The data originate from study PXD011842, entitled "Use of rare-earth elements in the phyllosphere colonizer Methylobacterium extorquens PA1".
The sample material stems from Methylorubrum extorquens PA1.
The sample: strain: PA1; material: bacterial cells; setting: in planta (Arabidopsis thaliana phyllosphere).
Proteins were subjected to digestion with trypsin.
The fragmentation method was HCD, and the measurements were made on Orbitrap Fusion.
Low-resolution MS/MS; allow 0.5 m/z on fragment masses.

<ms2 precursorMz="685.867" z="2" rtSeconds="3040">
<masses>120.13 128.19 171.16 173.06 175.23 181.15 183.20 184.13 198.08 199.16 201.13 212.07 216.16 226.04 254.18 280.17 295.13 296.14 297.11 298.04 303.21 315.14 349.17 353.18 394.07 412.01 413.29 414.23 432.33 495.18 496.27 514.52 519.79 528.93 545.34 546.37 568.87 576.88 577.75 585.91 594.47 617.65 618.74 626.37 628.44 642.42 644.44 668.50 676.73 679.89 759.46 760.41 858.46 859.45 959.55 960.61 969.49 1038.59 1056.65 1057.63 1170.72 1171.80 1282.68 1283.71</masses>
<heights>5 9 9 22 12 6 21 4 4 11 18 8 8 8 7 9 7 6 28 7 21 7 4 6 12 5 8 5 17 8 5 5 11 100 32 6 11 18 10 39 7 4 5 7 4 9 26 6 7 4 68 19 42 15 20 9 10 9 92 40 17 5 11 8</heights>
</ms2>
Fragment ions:
ion	m/z
y9(2+)	528.93
y9	1056.65
y6	759.46
y7	858.46
y9 iso1	1057.63
y10(2+)	585.91
y4	545.34
b3-18	297.11
y5	644.44
a2	173.06
b2-18	183.20
y2	303.21
y8	959.55
y6 iso1	760.41
b2	201.13
y10-18(2+)	576.88
y3	432.33
y10	1170.72
y7 iso1	859.45
y1	175.23
y9-18(2+)	519.79
y8 iso1	960.61
y9-18	1038.59
b5-18	495.18
b3	315.14
y5-18	626.37
b6-18	594.47
y4 iso1	546.37
y10 iso1	1171.80
Suggested sequence: VTNPTVDVLEQR (99%)
Modifications: none | Formula: C58H99N17O21 | Theoretical neutral mass: 1369.7201 Da | Share of listed intensity explained: 75% | Precursor neutral mass: 1369.719 Da